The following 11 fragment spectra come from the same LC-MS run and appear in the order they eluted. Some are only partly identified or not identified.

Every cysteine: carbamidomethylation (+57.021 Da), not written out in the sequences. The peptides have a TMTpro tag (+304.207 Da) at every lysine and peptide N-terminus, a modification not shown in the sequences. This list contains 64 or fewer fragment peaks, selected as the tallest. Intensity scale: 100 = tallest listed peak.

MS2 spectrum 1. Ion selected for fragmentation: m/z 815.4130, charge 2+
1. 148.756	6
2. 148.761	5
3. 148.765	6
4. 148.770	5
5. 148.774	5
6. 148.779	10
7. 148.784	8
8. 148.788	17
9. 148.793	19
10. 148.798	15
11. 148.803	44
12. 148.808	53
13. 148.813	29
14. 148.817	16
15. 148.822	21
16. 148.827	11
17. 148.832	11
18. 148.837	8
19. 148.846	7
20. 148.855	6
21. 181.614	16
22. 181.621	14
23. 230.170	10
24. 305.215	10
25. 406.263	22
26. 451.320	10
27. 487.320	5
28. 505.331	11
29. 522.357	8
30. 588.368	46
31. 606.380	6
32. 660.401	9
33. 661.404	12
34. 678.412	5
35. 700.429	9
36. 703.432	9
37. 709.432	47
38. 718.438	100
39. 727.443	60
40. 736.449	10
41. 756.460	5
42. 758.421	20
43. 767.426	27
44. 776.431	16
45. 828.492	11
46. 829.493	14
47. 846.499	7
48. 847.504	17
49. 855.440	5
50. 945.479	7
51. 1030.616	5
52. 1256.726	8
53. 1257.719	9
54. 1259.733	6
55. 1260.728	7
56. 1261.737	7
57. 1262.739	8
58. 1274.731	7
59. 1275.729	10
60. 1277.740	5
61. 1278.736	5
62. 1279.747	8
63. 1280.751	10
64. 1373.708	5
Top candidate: TVT[Phospho]PAS[Phospho]SAK (prob. 45%); TVT[Phospho]PASS[Phospho]AK (prob. 45%)
Too few site-determining ions to place the modification firmly.
Peaks accounted for under the best match:
m/z 305.215: whole tag
m/z 406.263: b1
m/z 451.320: y1
m/z 487.320: b2-H2O
m/z 505.331: b2
m/z 522.357: y2
m/z 588.368: b3-H3PO4
m/z 678.412: y4-H3PO4
m/z 756.460: b5-H3PO4
m/z 846.499: y6-H3PO4

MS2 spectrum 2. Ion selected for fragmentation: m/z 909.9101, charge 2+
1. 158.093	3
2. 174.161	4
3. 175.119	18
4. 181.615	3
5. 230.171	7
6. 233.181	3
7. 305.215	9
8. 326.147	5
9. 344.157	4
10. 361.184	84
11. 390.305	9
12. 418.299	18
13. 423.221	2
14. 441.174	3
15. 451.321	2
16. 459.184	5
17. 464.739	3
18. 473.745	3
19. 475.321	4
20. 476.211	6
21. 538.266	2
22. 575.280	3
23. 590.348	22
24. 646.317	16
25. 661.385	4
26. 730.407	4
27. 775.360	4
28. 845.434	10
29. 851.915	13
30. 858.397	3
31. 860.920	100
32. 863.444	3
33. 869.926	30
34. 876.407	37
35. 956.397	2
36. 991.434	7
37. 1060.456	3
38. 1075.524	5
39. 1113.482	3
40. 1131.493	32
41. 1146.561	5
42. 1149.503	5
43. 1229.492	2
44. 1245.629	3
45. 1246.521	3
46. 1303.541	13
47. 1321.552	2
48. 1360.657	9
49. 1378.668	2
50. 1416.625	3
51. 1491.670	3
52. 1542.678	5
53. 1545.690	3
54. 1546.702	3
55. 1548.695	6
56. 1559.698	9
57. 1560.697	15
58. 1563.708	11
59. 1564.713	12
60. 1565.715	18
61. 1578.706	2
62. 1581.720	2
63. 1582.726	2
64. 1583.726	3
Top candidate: LGDAS[Phospho]DTEAVDGER (prob. 99%)
Modifications: phosphorylation on S5
Share of listed intensity explained: 69%
Bond coverage: 12 of 13
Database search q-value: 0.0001
Residues the ladder does not order: G12-E13
Peaks accounted for:
m/z 158.093: y1-NH3
m/z 175.119: y1
m/z 305.215: whole tag
m/z 344.157: y3-NH3
m/z 361.184: y3
m/z 390.305: a1
m/z 418.299: b1
m/z 459.184: y4-NH3
m/z 475.321: b2
m/z 476.211: y4
m/z 575.280: y5
m/z 590.348: b3
m/z 646.317: y6
m/z 661.385: b4
m/z 730.407: b5-H3PO4
m/z 775.360: y7
m/z 845.434: b6-H3PO4
m/z 858.397: y8-H2O
m/z 860.920: precursor-H3PO4(2+)
m/z 876.407: y8
m/z 991.434: y9
m/z 1060.456: y10-H3PO4
m/z 1075.524: b8-H3PO4
m/z 1131.493: y11-H3PO4
m/z 1146.561: b9-H3PO4
m/z 1245.629: b10-H3PO4
m/z 1246.521: y12-H3PO4
m/z 1303.541: y13-H3PO4
m/z 1360.657: b11-H3PO4

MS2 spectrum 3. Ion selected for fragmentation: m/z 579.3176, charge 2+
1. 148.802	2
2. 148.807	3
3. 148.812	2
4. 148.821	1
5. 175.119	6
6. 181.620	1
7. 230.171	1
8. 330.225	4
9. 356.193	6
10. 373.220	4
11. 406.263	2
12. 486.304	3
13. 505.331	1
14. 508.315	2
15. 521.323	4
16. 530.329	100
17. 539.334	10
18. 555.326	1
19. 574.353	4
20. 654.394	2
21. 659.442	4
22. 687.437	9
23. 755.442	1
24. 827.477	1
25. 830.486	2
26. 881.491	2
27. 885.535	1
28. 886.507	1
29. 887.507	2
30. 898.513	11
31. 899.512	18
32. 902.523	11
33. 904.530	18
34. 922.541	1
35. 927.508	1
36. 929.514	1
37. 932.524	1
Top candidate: TVS[Phospho]LPTR (prob. 99%)
Modifications: phosphorylation on S3
Share of listed intensity explained: 57%
Bond coverage: 5 of 6
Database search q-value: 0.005
Residues the ladder does not order: P5-T6
Peaks accounted for:
m/z 175.119: y1
m/z 356.193: y3-NH3
m/z 373.220: y3
m/z 406.263: b1
m/z 486.304: y4
m/z 505.331: b2
m/z 530.329: precursor-H3PO4(2+)
m/z 555.326: y5-H3PO4
m/z 574.353: b3-H3PO4
m/z 654.394: y6-H3PO4
m/z 687.437: b4-H3PO4
m/z 885.535: b6-H3PO4

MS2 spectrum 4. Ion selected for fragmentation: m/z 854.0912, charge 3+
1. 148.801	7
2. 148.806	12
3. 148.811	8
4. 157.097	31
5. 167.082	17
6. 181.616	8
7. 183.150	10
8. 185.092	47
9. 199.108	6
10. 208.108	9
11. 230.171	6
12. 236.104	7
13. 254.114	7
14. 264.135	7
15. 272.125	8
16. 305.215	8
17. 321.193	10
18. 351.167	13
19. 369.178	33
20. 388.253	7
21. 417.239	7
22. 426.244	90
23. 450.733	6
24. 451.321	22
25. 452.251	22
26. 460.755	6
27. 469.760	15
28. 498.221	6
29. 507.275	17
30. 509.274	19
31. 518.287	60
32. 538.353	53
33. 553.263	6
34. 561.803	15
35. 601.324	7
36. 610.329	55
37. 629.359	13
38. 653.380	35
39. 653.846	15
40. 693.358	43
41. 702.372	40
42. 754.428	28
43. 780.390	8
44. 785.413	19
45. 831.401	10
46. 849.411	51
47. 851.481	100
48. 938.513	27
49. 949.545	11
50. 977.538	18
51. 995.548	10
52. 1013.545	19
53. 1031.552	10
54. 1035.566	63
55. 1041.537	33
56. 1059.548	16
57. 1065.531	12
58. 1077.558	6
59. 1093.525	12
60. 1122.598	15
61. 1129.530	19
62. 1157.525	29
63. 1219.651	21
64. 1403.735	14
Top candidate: M[Oxidation]GPSSS[Phospho]PIPSPSPSPTDSK (prob. 98%)
Modifications: oxidation on M1 and phosphorylation on S6
Share of listed intensity explained: 80%
Bond coverage: 15 of 18
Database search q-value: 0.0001
Residues the ladder does not order: P3-S4, S6-I8
Peaks accounted for:
m/z 157.097: internal PS-CO
m/z 167.082: internal PS-H2O
m/z 185.092: internal PS
m/z 199.108: internal PT
m/z 254.114: internal PSS-H2O
m/z 272.125: internal PSS
m/z 305.215: whole tag
m/z 369.178: internal PSPS
m/z 417.239: y5-H2O(2+)
m/z 426.244: y5(2+)
m/z 451.321: y1
m/z 452.251: b1
m/z 460.755: y6-H2O(2+)
m/z 469.760: y6(2+)
m/z 498.221: internal PSPTD
m/z 509.274: b2
m/z 518.287: y7(2+)
m/z 538.353: y2
m/z 553.263: internal PSPSPS
m/z 561.803: y8(2+)
m/z 601.324: y9-H2O(2+)
m/z 610.329: y9(2+)
m/z 629.359: b4-CH4SO
m/z 653.380: y3
m/z 653.846: y10(2+)
m/z 693.358: b4
m/z 702.372: y11(2+)
m/z 754.428: y4
m/z 780.390: b5
m/z 849.411: b6-H3PO4
m/z 851.481: y5
m/z 938.513: y6
m/z 1035.566: y7
m/z 1059.548: b8-H3PO4
m/z 1093.525: b8-CH4SO
m/z 1122.598: y8
m/z 1129.530: a8
m/z 1157.525: b8
m/z 1219.651: y9
m/z 1403.735: y11

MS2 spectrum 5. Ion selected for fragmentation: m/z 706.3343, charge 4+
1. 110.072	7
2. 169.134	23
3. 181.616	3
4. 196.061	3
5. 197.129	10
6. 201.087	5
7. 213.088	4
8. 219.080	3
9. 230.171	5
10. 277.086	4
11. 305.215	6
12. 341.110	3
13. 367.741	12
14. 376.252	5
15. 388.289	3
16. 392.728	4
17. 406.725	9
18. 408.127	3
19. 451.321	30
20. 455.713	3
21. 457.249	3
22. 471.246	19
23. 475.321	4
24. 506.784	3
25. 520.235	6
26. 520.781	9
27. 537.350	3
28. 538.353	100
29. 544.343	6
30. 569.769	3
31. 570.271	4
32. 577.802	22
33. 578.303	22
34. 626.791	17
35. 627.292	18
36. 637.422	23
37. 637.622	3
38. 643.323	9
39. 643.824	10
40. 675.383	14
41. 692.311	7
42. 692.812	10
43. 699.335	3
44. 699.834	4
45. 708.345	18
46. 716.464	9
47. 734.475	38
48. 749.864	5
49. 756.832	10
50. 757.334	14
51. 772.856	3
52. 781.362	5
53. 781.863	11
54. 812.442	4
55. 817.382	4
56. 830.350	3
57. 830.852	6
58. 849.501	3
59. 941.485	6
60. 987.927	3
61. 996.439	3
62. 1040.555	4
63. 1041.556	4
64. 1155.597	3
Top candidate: AVS[Phospho]MHEVNMEM[Oxidation]AENDPVSK (prob. 99%)
Modifications: phosphorylation on S3 and oxidation on M11
Share of listed intensity explained: 85%
Bond coverage: 14 of 18
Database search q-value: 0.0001
Residues the ladder does not order: S3-H5, A12-N14
Peaks accounted for:
m/z 110.072: H immonium
m/z 169.134: internal PV-CO
m/z 197.129: internal PV
m/z 201.087: internal AE
m/z 213.088: internal DP
m/z 219.080: internal M[Oxidation]A
m/z 277.086: internal EM[Oxidation]
m/z 305.215: whole tag
m/z 367.741: y4(2+)
m/z 376.252: b1
m/z 406.725: b5-H3PO4(2+)
m/z 408.127: internal MEM[Oxidation]
m/z 451.321: y1
m/z 455.713: b5(2+)
m/z 471.246: b6-H3PO4(2+)
m/z 475.321: b2
m/z 520.235: b6(2+)
m/z 520.781: b7-H3PO4(2+)
m/z 538.353: y2
m/z 544.343: b3-H3PO4
m/z 569.769: b7(2+)
m/z 570.271: b7(2+) M+1
m/z 577.802: b8-H3PO4(2+)
m/z 578.303: b8-H3PO4(2+) M+1
m/z 626.791: b8(2+)
m/z 627.292: b8(2+) M+1
m/z 637.422: y3
m/z 643.323: b9-H3PO4(2+)
m/z 643.824: b9-H3PO4(2+) M+1
m/z 675.383: b4-H3PO4
m/z 692.311: b9(2+)
m/z 692.812: b9(2+) M+1
m/z 716.464: y4-H2O
m/z 734.475: y4
m/z 756.832: b10(2+)
m/z 757.334: b10(2+) M+1
m/z 781.362: b11-H3PO4(2+)
m/z 812.442: b5-H3PO4
m/z 830.350: b11(2+)
m/z 849.501: y5
m/z 941.485: b6-H3PO4
m/z 1040.555: b7-H3PO4
m/z 1041.556: b7-H3PO4 M+1

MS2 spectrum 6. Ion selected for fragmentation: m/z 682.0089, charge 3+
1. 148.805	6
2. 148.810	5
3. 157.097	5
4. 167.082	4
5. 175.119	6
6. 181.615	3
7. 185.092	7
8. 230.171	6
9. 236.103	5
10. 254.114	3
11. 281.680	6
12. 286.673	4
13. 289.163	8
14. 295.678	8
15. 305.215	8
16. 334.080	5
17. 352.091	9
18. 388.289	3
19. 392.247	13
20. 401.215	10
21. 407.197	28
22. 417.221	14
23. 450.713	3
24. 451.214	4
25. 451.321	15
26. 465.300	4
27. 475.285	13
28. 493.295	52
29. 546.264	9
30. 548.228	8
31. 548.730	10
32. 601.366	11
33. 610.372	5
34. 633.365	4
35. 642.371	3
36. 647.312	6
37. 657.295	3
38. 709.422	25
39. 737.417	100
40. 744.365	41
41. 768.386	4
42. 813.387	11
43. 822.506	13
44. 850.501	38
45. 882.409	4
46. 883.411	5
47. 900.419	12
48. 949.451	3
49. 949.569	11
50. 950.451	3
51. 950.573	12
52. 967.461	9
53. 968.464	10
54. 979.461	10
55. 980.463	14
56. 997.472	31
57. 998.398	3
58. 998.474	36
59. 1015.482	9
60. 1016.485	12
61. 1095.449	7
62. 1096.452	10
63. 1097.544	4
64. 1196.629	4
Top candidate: STPFIVPSS[Phospho]PTEQGGR (prob. 99%)
Modifications: phosphorylation on S9
Share of listed intensity explained: 75%
Bond coverage: 12 of 15
Residues the ladder does not order: P3-F4, S8-S9
Peaks accounted for:
m/z 157.097: internal PS-CO
m/z 167.082: internal PS-H2O
m/z 175.119: y1
m/z 185.092: internal PS
m/z 289.163: y3
m/z 305.215: whole tag
m/z 334.080: internal PSS[Phospho]-H2O
m/z 352.091: internal PSS[Phospho]
m/z 392.247: b1
m/z 407.197: y8-H3PO4(2+)
m/z 417.221: y4
m/z 450.713: y9-H3PO4(2+)
m/z 451.214: y9-H3PO4(2+) M+1
m/z 465.300: a2
m/z 475.285: b2-H2O
m/z 493.295: b2
m/z 546.264: y5
m/z 548.228: y10(2+)
m/z 548.730: y10(2+) M+1
m/z 647.312: y6
m/z 709.422: a4
m/z 737.417: b4
m/z 744.365: y7
m/z 813.387: y8-H3PO4
m/z 822.506: a5
m/z 850.501: b5
m/z 900.419: y9-H3PO4
m/z 949.569: b6
m/z 950.573: b6 M+1
m/z 997.472: y10-H3PO4
m/z 998.398: y9
m/z 998.474: y10-H3PO4 M+1
m/z 1095.449: y10
m/z 1096.452: y10 M+1

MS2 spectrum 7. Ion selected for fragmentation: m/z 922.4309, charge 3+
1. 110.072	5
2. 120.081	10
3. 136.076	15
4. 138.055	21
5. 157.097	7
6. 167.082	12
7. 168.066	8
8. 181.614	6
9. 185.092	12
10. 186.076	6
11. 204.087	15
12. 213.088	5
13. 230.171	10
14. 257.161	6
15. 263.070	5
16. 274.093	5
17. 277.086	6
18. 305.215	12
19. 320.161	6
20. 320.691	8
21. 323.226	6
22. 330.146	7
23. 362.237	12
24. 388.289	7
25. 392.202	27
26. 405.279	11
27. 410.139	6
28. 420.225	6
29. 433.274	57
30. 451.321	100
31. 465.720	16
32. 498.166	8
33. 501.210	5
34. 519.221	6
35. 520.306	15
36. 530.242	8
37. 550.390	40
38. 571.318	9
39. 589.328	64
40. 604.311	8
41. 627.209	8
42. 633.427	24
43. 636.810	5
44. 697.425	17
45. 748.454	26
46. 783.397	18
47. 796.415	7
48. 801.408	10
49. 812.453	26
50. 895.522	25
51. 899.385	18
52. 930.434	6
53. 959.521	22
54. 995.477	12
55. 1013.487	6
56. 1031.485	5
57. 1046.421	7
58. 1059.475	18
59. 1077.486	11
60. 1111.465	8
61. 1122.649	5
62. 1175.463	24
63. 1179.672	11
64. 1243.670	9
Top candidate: GASS[Phospho]PDM[Oxidation]EPSYGGGLFDM[Oxidation]VK (prob. 99%)
Modifications: phosphorylation on S4, oxidation on M7 and oxidation on M18
Share of listed intensity explained: 70%
Bond coverage: 12 of 19
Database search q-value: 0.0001
Residues the ladder does not order: S4-D6, P9-Y11, G12-L15
Peaks accounted for:
m/z 120.081: F immonium
m/z 136.076: Y immonium
m/z 157.097: internal PS-CO
m/z 167.082: internal PS-H2O
m/z 185.092: internal PS
m/z 213.088: internal PD
m/z 263.070: internal DM[Oxidation]
m/z 277.086: internal M[Oxidation]E
m/z 305.215: whole tag
m/z 362.237: b1
m/z 405.279: a2
m/z 410.139: internal FDM[Oxidation]
m/z 433.274: b2
m/z 451.321: y1
m/z 519.221: internal PSYGGG
m/z 520.306: b3
m/z 550.390: y2
m/z 589.328: b4-H3PO4
m/z 633.427: y3-CH4SO
m/z 697.425: y3
m/z 748.454: y4-CH4SO
m/z 801.408: b6-H3PO4
m/z 812.453: y4
m/z 895.522: y5-CH4SO
m/z 899.385: b6
m/z 959.521: y5
m/z 1031.485: y16-NH3(2+)
m/z 1046.421: b7
m/z 1077.486: b8-H3PO4
m/z 1111.465: b8-CH4SO
m/z 1122.649: y8-CH4SO
m/z 1175.463: b8
m/z 1179.672: y9-CH4SO
m/z 1243.670: y9

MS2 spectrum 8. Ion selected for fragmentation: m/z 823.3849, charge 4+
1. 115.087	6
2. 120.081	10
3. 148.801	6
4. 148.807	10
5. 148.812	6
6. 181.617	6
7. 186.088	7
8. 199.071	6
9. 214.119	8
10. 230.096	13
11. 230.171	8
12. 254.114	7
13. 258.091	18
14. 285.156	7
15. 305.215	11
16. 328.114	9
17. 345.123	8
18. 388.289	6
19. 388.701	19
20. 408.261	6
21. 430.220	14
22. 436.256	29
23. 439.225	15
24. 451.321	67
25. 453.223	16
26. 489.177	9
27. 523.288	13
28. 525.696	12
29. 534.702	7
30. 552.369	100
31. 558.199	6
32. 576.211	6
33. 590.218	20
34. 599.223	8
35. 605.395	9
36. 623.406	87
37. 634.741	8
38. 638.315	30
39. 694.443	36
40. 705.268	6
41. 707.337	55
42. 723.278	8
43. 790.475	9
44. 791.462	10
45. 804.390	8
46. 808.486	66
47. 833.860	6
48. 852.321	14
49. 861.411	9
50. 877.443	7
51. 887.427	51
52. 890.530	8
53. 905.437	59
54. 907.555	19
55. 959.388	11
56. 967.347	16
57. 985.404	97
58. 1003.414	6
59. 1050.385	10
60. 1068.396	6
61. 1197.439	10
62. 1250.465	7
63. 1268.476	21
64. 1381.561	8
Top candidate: MSDS[Phospho]PTPCSGSSFEDTEALVNAATK (prob. 98%)
Modifications: phosphorylation on S4
Share of listed intensity explained: 68%
Bond coverage: 10 of 24
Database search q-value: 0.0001
Residues the ladder does not order: S4-T6, P7-L19
Peaks accounted for:
m/z 120.081: F immonium
m/z 186.088: internal NA
m/z 214.119: internal VN
m/z 230.096: internal PC-CO
m/z 258.091: internal PC
m/z 285.156: internal VNA
m/z 305.215: whole tag
m/z 345.123: internal PCS
m/z 408.261: a1
m/z 436.256: b1
m/z 451.321: y1
m/z 489.177: internal PCSGS
m/z 523.288: b2
m/z 552.369: y2
m/z 576.211: internal PCSGSS
m/z 605.395: y3-H2O
m/z 623.406: y3
m/z 638.315: b3
m/z 694.443: y4
m/z 707.337: b4-H3PO4
m/z 790.475: y5-H2O
m/z 791.462: y5-NH3
m/z 804.390: b5-H3PO4
m/z 808.486: y5
m/z 890.530: y6-NH3
m/z 905.437: b6-H3PO4
m/z 907.555: y6
m/z 985.404: b6-H2O
m/z 1003.414: b6

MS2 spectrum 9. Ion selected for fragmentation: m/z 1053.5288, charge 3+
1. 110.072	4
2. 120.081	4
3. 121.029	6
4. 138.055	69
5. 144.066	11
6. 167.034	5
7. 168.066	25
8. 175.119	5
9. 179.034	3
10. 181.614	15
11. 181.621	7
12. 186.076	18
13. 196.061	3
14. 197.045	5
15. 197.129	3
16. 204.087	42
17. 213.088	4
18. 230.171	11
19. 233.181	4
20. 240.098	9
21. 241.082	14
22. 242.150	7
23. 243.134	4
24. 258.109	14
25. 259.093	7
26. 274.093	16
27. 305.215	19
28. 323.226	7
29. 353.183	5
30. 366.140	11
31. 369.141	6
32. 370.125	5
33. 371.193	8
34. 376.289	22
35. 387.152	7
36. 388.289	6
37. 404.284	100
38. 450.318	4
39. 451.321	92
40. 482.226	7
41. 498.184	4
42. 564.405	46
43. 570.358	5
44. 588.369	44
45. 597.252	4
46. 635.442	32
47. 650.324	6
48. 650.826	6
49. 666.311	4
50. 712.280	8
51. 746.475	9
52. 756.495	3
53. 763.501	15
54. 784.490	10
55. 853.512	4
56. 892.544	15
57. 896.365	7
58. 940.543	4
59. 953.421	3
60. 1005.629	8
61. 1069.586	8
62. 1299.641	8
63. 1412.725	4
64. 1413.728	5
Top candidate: VPSPVS[Phospho]SEDDLQEEEQLEQAIK (prob. 70%); VPSPVSS[Phospho]EDDLQEEEQLEQAIK (prob. 30%)
Too few site-determining ions to place the modification firmly.
Peaks accounted for under the best match:
m/z 197.129: internal PV
m/z 240.098: internal QE-H2O
m/z 241.082: internal EE-H2O
m/z 242.150: internal LQ
m/z 243.134: internal LE
m/z 258.109: internal QE
m/z 259.093: internal EE
m/z 305.215: whole tag
m/z 353.183: internal LQE-H2O
m/z 369.141: internal QEE-H2O
m/z 371.193: internal LQE
m/z 376.289: a1
m/z 387.152: internal QEE
m/z 404.284: b1
m/z 451.321: y1
m/z 564.405: y2
m/z 570.358: b3-H2O
m/z 588.369: b3
m/z 635.442: y3
m/z 746.475: y4-NH3
m/z 756.495: a5
m/z 763.501: y4
m/z 784.490: b5
m/z 853.512: b6-H3PO4
m/z 892.544: y5
m/z 940.543: b7-H3PO4
m/z 1005.629: y6
m/z 1069.586: b8-H3PO4
m/z 1299.641: b10-H3PO4
m/z 1412.725: b11-H3PO4
m/z 1413.728: b11-H3PO4 M+1

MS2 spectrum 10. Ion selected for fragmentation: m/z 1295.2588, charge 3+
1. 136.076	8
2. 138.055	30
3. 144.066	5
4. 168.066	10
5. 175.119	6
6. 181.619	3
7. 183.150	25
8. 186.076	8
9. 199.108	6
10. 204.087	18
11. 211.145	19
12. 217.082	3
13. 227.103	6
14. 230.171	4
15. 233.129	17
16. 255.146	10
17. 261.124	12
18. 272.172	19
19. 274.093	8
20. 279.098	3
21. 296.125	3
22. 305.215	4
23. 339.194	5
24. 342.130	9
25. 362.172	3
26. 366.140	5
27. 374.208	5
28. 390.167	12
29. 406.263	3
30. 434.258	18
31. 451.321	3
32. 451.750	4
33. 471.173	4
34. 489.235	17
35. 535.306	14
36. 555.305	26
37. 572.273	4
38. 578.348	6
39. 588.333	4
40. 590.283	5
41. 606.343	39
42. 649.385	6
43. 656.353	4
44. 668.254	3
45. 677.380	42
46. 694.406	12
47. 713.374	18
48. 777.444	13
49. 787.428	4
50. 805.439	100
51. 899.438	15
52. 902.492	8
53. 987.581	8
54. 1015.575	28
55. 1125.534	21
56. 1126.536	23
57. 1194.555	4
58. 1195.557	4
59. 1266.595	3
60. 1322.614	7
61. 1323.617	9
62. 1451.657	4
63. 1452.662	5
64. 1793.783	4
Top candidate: ETAAQPLPLYDTPYEPEDEGAS[Phospho]PEGEGTPWPR (prob. 95%)
Modifications: phosphorylation on S22
Share of listed intensity explained: 83%
Bond coverage: 14 of 31
Residues the ladder does not order: P8-S22, P23-E24, G25-E26, P29-W30
Peaks accounted for:
m/z 136.076: Y immonium
m/z 175.119: y1
m/z 183.150: internal PL-CO
m/z 199.108: internal TP
m/z 211.145: internal PL
m/z 217.082: internal DT
m/z 227.103: internal EP
m/z 233.129: internal PY-CO
m/z 255.146: y2-NH3
m/z 261.124: internal PY
m/z 272.172: y2
m/z 279.098: internal YD
m/z 305.215: whole tag
m/z 342.130: internal PED
m/z 362.172: internal TPY
m/z 374.208: internal PLY
m/z 390.167: internal PYE
m/z 406.263: a1
m/z 434.258: b1
m/z 471.173: internal EPED
m/z 489.235: internal PLYD
m/z 535.306: b2
m/z 555.305: y4
m/z 578.348: a3
m/z 588.333: b3-H2O
m/z 590.283: internal PLYDT
m/z 606.343: b3
m/z 649.385: a4
m/z 656.353: y5
m/z 677.380: b4
m/z 713.374: y6
m/z 777.444: a5
m/z 787.428: b5-H2O
m/z 805.439: b5
m/z 899.438: y8
m/z 902.492: b6
m/z 987.581: a7
m/z 1015.575: b7
m/z 1125.534: y10
m/z 1126.536: y10 M+1
m/z 1194.555: y11-H3PO4
m/z 1195.557: y11-H3PO4 M+1
m/z 1322.614: y13-H3PO4
m/z 1323.617: y13-H3PO4 M+1
m/z 1451.657: y14-H3PO4
m/z 1452.662: y14-H3PO4 M+1

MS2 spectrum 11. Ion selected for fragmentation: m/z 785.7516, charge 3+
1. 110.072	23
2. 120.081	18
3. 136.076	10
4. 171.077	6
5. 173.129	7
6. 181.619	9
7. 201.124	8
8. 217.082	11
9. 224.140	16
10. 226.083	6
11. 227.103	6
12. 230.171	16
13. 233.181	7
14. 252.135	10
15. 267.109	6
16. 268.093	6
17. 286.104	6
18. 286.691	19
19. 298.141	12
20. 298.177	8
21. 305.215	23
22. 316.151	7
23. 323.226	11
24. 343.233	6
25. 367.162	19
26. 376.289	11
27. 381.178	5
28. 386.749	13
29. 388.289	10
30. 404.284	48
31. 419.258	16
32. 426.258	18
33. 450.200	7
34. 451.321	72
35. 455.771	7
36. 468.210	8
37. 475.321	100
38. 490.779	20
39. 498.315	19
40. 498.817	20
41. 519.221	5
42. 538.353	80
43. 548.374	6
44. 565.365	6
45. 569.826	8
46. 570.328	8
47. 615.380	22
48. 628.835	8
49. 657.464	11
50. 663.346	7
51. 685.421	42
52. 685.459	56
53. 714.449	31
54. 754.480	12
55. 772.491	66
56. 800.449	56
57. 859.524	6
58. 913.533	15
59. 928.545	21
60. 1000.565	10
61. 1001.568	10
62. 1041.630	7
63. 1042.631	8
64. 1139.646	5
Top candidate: VAPLSSS[Phospho]LDTSLDFSK (prob. 90%); VAPLSSSLDT[Phospho]SLDFSK (prob. 5%)
Too few site-determining ions to place the modification firmly.
Modifications: phosphorylation on S7
Share of listed intensity explained: 63%
Bond coverage: 11 of 15
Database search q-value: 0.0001
Residues the ladder does not order: P3-L4, S7-T10
Peaks accounted for under the best match:
m/z 120.081: F immonium
m/z 173.129: internal LS-CO
m/z 201.124: internal LS
m/z 217.082: internal DT
m/z 298.141: internal SLD-H2O
m/z 298.177: internal PLS
m/z 305.215: whole tag
m/z 316.151: internal SLD
m/z 376.289: a1
m/z 404.284: b1
m/z 451.321: y1
m/z 475.321: b2
m/z 538.353: y2
m/z 657.464: a4
m/z 685.421: y3
m/z 685.459: b4
m/z 754.480: b5-H2O
m/z 772.491: b5
m/z 800.449: y4
m/z 859.524: b6
m/z 913.533: y5
m/z 928.545: b7-H3PO4
m/z 1000.565: y6
m/z 1001.568: y6 M+1
m/z 1041.630: b8-H3PO4
m/z 1042.631: b8-H3PO4 M+1

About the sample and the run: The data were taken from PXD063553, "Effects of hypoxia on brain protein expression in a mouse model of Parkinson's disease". Sampled organism(s): Mus musculus. The study tests whether chronic continuous hypoxia (11% oxygen) prevents neurodegeneration in a mouse Parkinson's disease model made by intrastriatal injection of alpha-synuclein preformed fibrils, with alpha-synuclein monomer as the control. Substantia nigra proteomes and phosphoproteomes from four groups (monomer or fibril injection, each under normoxia or hypoxia) were quantified by TMTpro multiplexing. Sample details: strain: C57BL/6J; material: substantia nigra; extract: phosphopeptide enrichment (Fe-NTA); method: TMTpro multiplex, Orbitrap LC-MS/MS; mixed conditions: alpha-synuclein monomer or preformed fibril injection, normoxia (21% oxygen) or hypoxia (11% oxygen). The proteins were cleaved with trypsin. Spectra were acquired by HCD fragmentation.